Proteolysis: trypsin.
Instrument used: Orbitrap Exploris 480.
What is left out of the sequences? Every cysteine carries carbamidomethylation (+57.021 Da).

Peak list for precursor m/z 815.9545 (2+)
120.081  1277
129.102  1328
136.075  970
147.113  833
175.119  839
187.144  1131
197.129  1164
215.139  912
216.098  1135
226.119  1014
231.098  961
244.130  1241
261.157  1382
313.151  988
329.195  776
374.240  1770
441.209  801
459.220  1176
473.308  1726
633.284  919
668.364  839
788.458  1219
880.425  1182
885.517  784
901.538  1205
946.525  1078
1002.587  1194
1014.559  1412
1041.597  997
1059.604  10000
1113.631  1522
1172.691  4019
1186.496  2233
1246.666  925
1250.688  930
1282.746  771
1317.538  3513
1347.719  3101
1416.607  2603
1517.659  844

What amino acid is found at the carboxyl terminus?
Residue: lysine (K).

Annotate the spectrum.
y1 +K = 147.11 | y2 +N = 261.16 | y3 +L = 374.24 | y4 +V = 473.31 | y7 +SDI = 788.46 | y8 +L = 901.54 | y9 +T = 1002.59 | y10 +G = 1059.60 | y11 +I = 1172.69 | b3 +AAT = 244.13 | b5 +SQ = 459.22 | y1-18 = 129.10 | y10-18 = 1041.60 | y12-18 = 1282.75 | b3-18 = 226.12 | b4-18 = 313.15 | b5-18 = 441.21 | int. TL-28 = 187.14 | int. TL-18 = 197.13 | int. TL = 215.14 | int. SQ = 216.10

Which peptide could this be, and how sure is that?
AATSQIGTLSDIVLNK
Conf.: 99%